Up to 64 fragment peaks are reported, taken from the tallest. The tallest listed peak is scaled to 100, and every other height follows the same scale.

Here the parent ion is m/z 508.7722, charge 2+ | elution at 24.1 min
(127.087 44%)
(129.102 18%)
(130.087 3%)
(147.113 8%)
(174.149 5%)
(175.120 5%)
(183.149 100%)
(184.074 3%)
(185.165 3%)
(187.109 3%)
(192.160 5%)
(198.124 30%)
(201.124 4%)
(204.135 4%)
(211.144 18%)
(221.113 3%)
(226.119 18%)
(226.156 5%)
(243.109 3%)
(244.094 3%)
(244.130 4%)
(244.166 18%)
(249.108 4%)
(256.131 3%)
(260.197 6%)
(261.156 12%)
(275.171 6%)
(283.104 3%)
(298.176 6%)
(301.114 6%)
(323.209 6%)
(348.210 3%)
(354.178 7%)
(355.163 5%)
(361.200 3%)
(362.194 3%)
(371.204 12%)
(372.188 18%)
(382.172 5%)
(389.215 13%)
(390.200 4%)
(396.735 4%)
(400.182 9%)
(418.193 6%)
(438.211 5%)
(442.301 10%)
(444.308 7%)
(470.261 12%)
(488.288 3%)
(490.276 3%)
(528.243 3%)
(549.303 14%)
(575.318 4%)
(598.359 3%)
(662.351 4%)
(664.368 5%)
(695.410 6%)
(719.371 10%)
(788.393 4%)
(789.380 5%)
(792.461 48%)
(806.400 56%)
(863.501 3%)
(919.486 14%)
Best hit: PISGSSVQNK
Estimated probability: 99%
Next best: none
Modifications: none; Mass error: +0.0 ppm; Explained intensity: 48%; Backbone bonds with an ion: 9 of 9; Taxon: Homo sapiens; Neutral mass: 1015.530 Da; Order not fixed by the main ion series: none
Ion assignments: 129.10 is y1-H2O, 130.09 is y1-NH3, 147.11 is y1, 183.15 is a2, 187.11 is internal SV, 201.12 is internal IS, 211.14 is b2, 243.11 is internal QN, 244.13 is y2-NH3, 261.16 is y2, 298.18 is b3, 371.20 is y3-H2O, 372.19 is y3-NH3, 389.22 is y3, 488.29 is y4, 575.32 is y5, 662.35 is y6, 719.37 is y7, 788.39 is y8-H2O, 789.38 is y8-NH3, 806.40 is y8, 919.49 is y9

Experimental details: Source organism: Homo sapiens. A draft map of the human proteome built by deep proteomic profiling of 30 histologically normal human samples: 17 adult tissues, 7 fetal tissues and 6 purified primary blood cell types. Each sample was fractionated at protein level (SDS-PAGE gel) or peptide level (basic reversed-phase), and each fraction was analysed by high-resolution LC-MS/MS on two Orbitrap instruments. The sample: clinical group: histologically normal; time: fetal; material: brain; extract: basic reversed-phase peptide fractionation; method: basic reversed-phase fractionation, LTQ Orbitrap Elite; fraction: 14. Enzyme used for proteolysis: trypsin. Precursors were fragmented using HCD.